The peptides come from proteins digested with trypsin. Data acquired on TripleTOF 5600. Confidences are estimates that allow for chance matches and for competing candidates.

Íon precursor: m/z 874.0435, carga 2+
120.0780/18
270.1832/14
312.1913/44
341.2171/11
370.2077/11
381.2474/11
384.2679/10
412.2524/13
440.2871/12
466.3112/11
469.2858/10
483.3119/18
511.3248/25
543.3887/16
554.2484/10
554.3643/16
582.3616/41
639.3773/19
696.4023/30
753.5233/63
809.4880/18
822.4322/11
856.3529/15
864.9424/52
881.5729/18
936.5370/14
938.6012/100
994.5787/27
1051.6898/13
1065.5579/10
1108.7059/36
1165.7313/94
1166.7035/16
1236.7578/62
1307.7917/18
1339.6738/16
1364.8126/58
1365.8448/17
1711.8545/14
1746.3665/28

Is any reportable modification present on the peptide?
The answer is no.

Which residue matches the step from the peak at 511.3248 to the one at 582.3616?
With a residue mass of 71.0371, alanine (A) matches the gap of 71.0368.

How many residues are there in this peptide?
Number of residues: 19.

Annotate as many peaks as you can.
m/z 270.1832: b3
m/z 341.2171: internal AVLG
m/z 381.2474: internal PLGL
m/z 440.2871: b5
m/z 511.3248: b6
m/z 543.3887: y5
m/z 554.3643: a7
m/z 582.3616: b7
m/z 639.3773: b8
m/z 696.4023: b9
m/z 753.5233: y7
m/z 809.4880: b10
m/z 881.5729: y8
m/z 938.6012: y9
m/z 994.5787: b12
m/z 1051.6898: y10
m/z 1108.7059: y11
m/z 1165.7313: y12
m/z 1236.7578: y13
m/z 1307.7917: y14
m/z 1364.8126: y15

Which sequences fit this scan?
VAVLGAAGGIGQPLGLLIK (confident)

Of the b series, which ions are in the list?
b3, b5, b6, b7, b8, b9, b10 and b12.

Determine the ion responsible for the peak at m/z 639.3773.
The peak at m/z 639.3773 is assigned to b8, which represents the first 8 residues (VAVLGAAG), charge 1+.

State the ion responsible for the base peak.
Peak at m/z 938.6012, assigned y9: the last 9 residues (GQPLGLLIK), charge 1+.

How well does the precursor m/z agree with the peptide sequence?
The theoretical m/z is 874.0456, which gives an error of -2.5 ppm.